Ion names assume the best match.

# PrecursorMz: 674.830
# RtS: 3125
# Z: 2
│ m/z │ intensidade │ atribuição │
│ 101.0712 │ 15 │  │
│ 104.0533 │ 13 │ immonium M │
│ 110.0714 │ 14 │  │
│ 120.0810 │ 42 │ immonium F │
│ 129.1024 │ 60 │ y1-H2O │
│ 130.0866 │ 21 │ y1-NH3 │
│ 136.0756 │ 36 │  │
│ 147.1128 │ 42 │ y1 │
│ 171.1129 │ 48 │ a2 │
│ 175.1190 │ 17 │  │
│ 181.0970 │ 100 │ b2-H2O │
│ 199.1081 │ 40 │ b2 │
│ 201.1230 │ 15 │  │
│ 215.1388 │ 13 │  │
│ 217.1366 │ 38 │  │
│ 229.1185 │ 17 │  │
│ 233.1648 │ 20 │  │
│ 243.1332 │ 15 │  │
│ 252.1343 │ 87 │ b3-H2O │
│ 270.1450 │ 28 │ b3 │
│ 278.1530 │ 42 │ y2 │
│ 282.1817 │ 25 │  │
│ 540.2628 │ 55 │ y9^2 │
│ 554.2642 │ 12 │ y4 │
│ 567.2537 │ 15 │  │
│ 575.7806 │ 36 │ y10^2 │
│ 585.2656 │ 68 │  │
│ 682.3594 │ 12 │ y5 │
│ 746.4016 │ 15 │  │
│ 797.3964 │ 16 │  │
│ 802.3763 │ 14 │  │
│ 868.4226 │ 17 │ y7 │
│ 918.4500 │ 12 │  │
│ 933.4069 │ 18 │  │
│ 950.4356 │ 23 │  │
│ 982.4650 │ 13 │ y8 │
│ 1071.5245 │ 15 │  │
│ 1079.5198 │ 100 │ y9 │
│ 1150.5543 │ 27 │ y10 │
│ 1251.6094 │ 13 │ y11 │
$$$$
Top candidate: PTAPNGEKFEMK - very strong, 99%
Chemical formula: C59H93N15O19S | Calculated monoisotopic mass: 1347.6493 Da | Explained intensity: 66% | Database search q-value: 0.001 | Specificity: one end was not made by the enzyme | Residues the ladder does not order: G6-E7, F9-E10

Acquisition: Sample organism: Maribacter sp. MAR_2009_72. Experimental condition: strain: MAR_2009_72 (DSM 29384); material: cells; medium: HaHa_100V with 0.3 g/L casamino acids; treatment: galactose; dose: 2 g/L; time: harvest at OD600 0.25. The digest was prepared with trypsin. Precursors were fragmented using HCD; instrument: Q Exactive HF.